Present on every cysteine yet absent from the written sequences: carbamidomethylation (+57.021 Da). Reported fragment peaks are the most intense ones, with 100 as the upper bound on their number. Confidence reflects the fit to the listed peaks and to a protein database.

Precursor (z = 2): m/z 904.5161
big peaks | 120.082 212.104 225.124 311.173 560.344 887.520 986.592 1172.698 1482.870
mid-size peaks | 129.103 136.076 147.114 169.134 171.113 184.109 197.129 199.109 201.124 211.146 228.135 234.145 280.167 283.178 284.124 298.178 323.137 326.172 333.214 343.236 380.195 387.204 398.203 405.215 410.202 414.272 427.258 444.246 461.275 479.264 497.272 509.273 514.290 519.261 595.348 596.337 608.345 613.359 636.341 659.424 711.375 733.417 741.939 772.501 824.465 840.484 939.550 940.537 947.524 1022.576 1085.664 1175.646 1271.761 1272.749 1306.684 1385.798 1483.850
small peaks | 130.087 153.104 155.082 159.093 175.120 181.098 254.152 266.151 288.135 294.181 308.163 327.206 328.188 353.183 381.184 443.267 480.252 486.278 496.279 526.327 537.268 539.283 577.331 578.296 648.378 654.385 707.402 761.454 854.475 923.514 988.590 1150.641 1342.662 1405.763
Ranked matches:
1. (+27.99)-VPTPNVSVVDLVVQVSK: 60%
2. VPT(+27.99)PNVSVVDLVVQVSK: 20%
Neutral mass: 1807.018 Da
What each peak is under the best match: y1 +K = 147.114, y2 +S = 234.145, y3 +V = 333.214, y4 +Q = 461.275, y5 +V = 560.344, y6 +V = 659.424, y7 +L = 772.501, y8 +D = 887.520, y9 +V = 986.592, y10 +V = 1085.664, y11 +S = 1172.698, y12 +V = 1271.761, y13 +N = 1385.798, y14 +P = 1482.870, y14(2+) = 741.939, b2 +(+27.99)-VP = 225.124, b3 +T = 326.172, b5 +PN = 537.268, b6 +V = 636.341, y1-18 = 129.103, y1-17 = 130.087, y4-18 = 443.267, y4-17 = 444.246, y14-17(2+) = 733.417, b3-18 = 308.163, b4-18 = 405.215, b5-18 = 519.261, a2 = 197.129, a3 = 298.178, a5 = 509.273, a6 = 608.345, int. PT-28 = 171.113, int. PT-18 = 181.098, int. PN-28 = 184.109, int. PT = 199.109, int. PN = 212.104, int. VQ = 228.135, int. PNV = 311.173, int. VVQ = 327.206, int. VDL = 328.188, int. PNVS = 398.203, int. VVDL = 427.258, int. PNVSV = 497.272

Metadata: This one is from Arabidopsis thaliana. Conditions of this sample: strain: Col-0; genotype: wild type; material: seedlings (cotyledons); treatment: none (no lincomycin); time: 6 days after sowing; extract: soluble protein fraction. The proteins underwent trypsin digestion. Data acquired on Q Exactive.